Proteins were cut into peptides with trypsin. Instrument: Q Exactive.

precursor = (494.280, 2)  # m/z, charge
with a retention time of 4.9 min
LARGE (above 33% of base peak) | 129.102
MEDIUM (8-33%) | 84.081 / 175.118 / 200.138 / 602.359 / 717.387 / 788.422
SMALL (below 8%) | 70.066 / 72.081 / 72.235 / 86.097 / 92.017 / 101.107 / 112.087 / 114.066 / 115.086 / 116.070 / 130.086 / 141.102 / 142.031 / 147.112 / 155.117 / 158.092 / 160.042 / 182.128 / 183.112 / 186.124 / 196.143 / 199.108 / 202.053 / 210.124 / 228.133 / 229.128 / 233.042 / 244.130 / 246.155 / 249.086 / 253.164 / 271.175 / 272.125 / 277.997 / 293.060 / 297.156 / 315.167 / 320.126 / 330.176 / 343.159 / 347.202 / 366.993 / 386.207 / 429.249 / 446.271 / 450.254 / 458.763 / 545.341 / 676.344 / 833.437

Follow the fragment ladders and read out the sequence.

The precursor ion at m/z 494.280 carries charge 2+, so its neutral mass is 986.545 Da.

The y series is read from the C-terminus and starts from water plus a proton (19.018):
y1 175.118: +156.100 = R
y2 246.155: +71.037 = A
y3 347.202: +101.047 = T
y4 446.271: +99.069 = V
y5 545.341: +99.070 = V
y6 602.359: +57.018 = G
y7 717.387: +115.028 = D
y8 788.422: +71.035 = A
Step from the final y ion to the whole peptide (MH+): 199.13 = perhaps A + K (order unknown)

b ions: N-terminus first, starting mass one proton (1.007):
b2 200.138: +199.131 = perhaps A + K (order unknown)
b3 271.175: +71.037 = A

That gives <gap 199.131>ADGVVTAR; these steps do not settle the rest.

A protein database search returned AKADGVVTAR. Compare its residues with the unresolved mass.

199.131 = AK (calculated 199.132)
The whole peptide comes to 986.551 Da, against 986.545 measured.

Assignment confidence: 99%
Peak assignments:
ion	m/z
y8	788.422
y6	602.359
immonium K-NH3	84.081
y1	175.118
b2	200.138
y7	717.387
y9++	458.763
y4	446.271
y1-NH3	158.092
y2-NH3	229.128
b2-NH3	183.112
b3	271.175
int ADGV	343.159
b3-H2O	253.164
y3-NH3	330.176
immonium V	72.081
immonium R-NH3	112.087
y3	347.202
int KAD	315.167
y5	545.341
b2-H2O	182.128
y2	246.155
int DGV	272.125
immonium K	101.107
y9-NH3++	450.254